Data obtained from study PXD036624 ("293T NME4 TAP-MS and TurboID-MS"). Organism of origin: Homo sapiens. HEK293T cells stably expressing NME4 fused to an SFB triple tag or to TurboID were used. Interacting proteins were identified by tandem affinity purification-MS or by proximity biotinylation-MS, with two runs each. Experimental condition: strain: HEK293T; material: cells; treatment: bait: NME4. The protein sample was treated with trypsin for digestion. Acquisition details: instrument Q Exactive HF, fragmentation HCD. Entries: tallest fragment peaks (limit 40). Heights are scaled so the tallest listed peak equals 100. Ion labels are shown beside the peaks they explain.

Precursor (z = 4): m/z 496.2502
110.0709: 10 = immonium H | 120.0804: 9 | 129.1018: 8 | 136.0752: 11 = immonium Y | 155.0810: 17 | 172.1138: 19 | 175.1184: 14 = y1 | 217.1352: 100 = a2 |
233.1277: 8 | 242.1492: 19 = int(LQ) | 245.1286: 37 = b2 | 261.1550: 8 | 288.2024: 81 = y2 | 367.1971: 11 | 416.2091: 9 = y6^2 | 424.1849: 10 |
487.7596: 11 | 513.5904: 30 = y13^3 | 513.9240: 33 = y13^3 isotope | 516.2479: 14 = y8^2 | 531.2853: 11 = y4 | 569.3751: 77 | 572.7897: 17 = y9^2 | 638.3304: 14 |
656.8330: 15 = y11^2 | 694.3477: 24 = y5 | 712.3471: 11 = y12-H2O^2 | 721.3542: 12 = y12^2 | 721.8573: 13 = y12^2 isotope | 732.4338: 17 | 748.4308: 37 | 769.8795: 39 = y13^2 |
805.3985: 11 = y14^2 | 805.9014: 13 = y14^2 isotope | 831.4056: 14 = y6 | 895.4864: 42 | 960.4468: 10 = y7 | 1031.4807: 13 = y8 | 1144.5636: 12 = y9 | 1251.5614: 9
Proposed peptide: MLQAPES[Dehydrated]VLAEHYQDLR (85%)
Elemental formula: C87H136N24O27S
Error: -0.5 ppm
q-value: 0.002
Species: Homo sapiens